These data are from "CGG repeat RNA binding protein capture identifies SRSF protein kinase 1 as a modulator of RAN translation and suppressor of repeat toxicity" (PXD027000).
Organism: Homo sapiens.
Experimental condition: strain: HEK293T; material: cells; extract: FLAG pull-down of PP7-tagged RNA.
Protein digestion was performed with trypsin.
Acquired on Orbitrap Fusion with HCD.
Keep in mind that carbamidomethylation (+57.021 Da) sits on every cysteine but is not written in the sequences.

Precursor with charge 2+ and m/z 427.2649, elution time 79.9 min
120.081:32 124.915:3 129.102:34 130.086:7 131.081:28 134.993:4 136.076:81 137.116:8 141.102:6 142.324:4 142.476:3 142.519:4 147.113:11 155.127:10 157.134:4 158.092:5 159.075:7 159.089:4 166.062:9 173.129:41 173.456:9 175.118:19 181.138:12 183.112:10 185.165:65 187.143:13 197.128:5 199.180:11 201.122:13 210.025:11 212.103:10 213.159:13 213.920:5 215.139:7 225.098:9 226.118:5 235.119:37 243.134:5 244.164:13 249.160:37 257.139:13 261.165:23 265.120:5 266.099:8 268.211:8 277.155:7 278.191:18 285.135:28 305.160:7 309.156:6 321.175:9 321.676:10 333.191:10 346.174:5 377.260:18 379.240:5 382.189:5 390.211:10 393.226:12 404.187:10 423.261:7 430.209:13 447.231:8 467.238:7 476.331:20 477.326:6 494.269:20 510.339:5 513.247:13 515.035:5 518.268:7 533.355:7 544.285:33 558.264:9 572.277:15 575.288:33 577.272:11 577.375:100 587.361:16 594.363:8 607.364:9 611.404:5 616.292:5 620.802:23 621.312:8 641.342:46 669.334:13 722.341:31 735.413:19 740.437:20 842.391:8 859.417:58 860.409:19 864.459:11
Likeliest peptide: LYTVVPR[+6.0201] (confidence 0.99)
Theoretical neutral mass: 852.5165 Da; Precursor error: -1.4 ppm; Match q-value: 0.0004; Protein match: Isoleucine--tRNA ligase, cytoplasmic (IARS1, P41252)
Annotated peaks:
136.08,Imm-Y
181.14,y1
249.16,a2
261.17,y2-NH3
277.16,b2
278.19,y2
377.26,y3
476.33,y4
577.38,y5
740.44,y6